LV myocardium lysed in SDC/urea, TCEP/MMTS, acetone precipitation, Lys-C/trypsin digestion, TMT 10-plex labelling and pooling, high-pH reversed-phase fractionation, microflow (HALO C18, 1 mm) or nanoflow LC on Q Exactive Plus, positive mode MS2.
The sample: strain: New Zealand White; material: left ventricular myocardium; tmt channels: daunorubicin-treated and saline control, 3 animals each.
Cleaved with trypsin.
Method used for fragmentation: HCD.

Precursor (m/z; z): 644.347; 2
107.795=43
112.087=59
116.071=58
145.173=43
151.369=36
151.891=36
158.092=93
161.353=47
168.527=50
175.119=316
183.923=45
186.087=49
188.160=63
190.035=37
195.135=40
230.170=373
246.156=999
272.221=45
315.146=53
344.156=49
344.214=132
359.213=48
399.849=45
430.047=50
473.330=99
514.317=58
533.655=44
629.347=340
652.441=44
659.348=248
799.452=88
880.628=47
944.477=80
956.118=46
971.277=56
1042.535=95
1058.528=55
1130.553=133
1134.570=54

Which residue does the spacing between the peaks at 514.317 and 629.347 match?
For a gap of 115.030, the match is aspartate (D), with residue mass 115.027.

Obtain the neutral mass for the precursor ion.
Subtract 1.00728 from the m/z and multiply the result by 2: 1286.679 Da.

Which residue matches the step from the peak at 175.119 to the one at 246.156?
The gap equals 71.037 and corresponds to alanine (A), which has a residue mass of 71.037.

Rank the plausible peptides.
[+229.1629]-NGLDLGQDAR
Certainty: secure, 99%

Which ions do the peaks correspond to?
y1+ at 175.119 | y2+ at 246.156 | y6+ at 659.348 | y9+ at 944.477 | b1+ at 344.214 | b3+ at 514.317 | b4+ at 629.347 | b6+ at 799.452 | b8+ at 1042.535 | y1-NH3+ at 158.092 | y3-NH3+ at 344.156 | internal GQ at 186.087 | immonium R-NH3 at 112.087 | whole tag at 230.170

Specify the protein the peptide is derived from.
Myosin-binding protein C, cardiac-type (MYBPC3, A0A5F9D9Z5), residues 1193 to 1202.

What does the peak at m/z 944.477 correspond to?
The ion observed at m/z 944.477 is y9+. It represents the last 9 residues (GLDLGQDAR), charge 1+.

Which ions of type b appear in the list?
b1, b3, b4, b6 and b8.

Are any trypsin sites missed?
No site was missed.